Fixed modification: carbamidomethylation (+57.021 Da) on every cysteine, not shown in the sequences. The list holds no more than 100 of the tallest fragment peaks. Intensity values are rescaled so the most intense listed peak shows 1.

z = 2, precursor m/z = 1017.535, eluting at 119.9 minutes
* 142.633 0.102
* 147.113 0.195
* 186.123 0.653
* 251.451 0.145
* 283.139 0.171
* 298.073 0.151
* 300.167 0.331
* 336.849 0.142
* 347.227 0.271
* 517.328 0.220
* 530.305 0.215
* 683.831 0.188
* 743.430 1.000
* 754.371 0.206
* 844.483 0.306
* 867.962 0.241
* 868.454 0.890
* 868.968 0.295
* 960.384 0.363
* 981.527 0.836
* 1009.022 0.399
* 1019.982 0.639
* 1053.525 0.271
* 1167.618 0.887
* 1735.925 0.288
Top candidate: GKNPEDLIWHTPEGISIK
Confidence: confident
PTMs: none; Monoisotopic mass: 2033.0582 Da; Organism: Homo sapiens; Measured neutral mass: 2033.055 Da
Ion assignments: 147.113 y1 | 347.227 y3 | 517.328 y5 | 743.430 y7 | 844.483 y8 | 981.527 y9 | 1167.618 y10 | 867.962 y15 2+ | 186.123 b2 | 300.167 b3 | 754.371 b7 | 1053.525 b9 | 283.139 b3-NH3 | 1009.022 prec-NH3 2+

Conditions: The sample comes from Homo sapiens. Conditions of this sample: strain: K562; treatment: none (nuclear proteome); extract: nuclear extract, FASP digest; method: label-free, SAX fractionation; fraction: SAX pH 5. Proteins were proteolysed with trypsin. Tandem mass spectra were obtained by HCD.